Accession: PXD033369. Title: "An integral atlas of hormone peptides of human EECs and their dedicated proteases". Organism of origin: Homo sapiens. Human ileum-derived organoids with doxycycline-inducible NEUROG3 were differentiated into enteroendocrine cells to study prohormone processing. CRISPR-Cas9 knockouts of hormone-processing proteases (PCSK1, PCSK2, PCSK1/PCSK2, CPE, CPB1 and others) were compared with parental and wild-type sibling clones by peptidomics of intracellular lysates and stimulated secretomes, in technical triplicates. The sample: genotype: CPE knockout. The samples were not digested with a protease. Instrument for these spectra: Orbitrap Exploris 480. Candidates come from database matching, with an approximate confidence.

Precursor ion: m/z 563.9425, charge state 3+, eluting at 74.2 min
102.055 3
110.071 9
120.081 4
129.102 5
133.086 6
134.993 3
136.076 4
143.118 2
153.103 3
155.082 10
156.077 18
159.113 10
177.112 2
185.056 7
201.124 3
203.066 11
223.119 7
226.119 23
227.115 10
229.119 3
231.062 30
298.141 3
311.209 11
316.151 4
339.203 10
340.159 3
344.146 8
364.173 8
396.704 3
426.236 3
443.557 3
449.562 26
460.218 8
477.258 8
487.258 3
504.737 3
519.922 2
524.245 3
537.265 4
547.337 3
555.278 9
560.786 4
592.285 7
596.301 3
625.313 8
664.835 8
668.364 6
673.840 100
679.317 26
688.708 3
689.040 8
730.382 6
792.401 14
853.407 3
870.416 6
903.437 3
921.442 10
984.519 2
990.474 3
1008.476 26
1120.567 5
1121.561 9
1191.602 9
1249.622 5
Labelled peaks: 156.077: y1; 227.115: y2; 364.173: y3; 477.258: y4; 592.285: y5; 679.317: y6; 340.159: y6^2; 792.401: y7; 396.704: y7^2; 921.442: y8; 1008.476: y9; 504.737: y9^2; 1121.561: y10; 1249.622: y12; 625.313: y12^2; 673.840: y13^2; 449.562: y13^3; 730.382: y14^2; 487.258: y14^3; 231.062: b2; 344.146: b3; 903.437: y8-H2O; 990.474: y9-H2O; 664.835: y13-H2O^2; 203.066: a2; 316.151: a3; 155.082: PG internal; 201.124: LS internal; 226.119: PGA internal; 229.119: DL internal; 339.203: LPGA internal; 426.236: PGALS internal; 555.278: PGALSE internal; 102.055: immonium E; 110.071: immonium H
Likeliest peptide: DDLPGALSELSDLHAH [almost certain]
Chemical formula: C72H112N20O27
Monoisotopic mass: 1688.8006 Da
Error: +3.0 ppm
Intensity explained: 75%
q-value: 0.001
Protein: Hemoglobin subunit alpha (HBA, P01966)
Location: 75-90
Species: Bos taurus
Neutral mass: 1688.806 Da
Order not fixed by the main ion series: G5-A6